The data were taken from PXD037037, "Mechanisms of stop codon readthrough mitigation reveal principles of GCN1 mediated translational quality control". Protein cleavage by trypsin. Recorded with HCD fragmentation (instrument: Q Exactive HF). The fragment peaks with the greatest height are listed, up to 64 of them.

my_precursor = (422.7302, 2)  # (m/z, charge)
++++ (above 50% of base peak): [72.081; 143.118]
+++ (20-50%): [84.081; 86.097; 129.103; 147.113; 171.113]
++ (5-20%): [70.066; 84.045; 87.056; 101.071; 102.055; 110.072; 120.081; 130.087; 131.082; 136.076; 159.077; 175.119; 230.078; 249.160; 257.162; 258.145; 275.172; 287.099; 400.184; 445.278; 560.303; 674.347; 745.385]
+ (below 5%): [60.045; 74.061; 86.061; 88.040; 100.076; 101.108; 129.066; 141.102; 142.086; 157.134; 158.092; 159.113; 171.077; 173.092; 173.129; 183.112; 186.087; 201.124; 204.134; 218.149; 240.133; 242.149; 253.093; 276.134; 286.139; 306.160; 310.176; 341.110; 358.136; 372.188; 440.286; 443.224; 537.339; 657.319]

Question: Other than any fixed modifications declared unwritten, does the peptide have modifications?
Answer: No modifications to list.

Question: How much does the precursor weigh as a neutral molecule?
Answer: 843.446 Da, found by subtracting 1.00728 from the m/z and multiplying the difference by 2.

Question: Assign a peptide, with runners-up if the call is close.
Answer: VANDGLQK - almost certain, 99%

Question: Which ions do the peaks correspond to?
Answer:
- 72.081: immonium V
- 143.118: a2
- 129.103: y1-H2O
- 147.113: y1
- 86.097: immonium L/I
- 171.113: b2
- 84.081: immonium K-NH3
- 745.385: y7
- 130.087: y1-NH3
- 275.172: y2
- 258.145: y2-NH3
- 674.347: y6
- 445.278: y4
- 257.162: a3
- 287.099: int. NDG
- 84.045: immonium Q-NH3
- 101.071: immonium Q
- 560.303: y5
- 87.056: immonium N
- 230.078: int. ND
- 400.184: b4
- 88.040: immonium D
- 657.319: y6-NH3
- 286.139: int. DGL
- 186.087: int. AN
- 358.136: int. ANDG
- 242.149: int. LQ
- 158.092: int. AN-CO
- 372.188: a4
- 101.108: immonium K

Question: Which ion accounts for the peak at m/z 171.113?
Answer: The peak at m/z 171.113 is assigned to b2, which represents the first 2 residues (VA), charge 1+.

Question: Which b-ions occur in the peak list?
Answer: b2 and b4.

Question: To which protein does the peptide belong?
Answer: BPI1 domain-containing protein (CELE_F10D11.6, H9G2Z8, Caenorhabditis elegans), residues 762 to 769.

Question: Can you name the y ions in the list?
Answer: y1, y2, y4, y5, y6 and y7.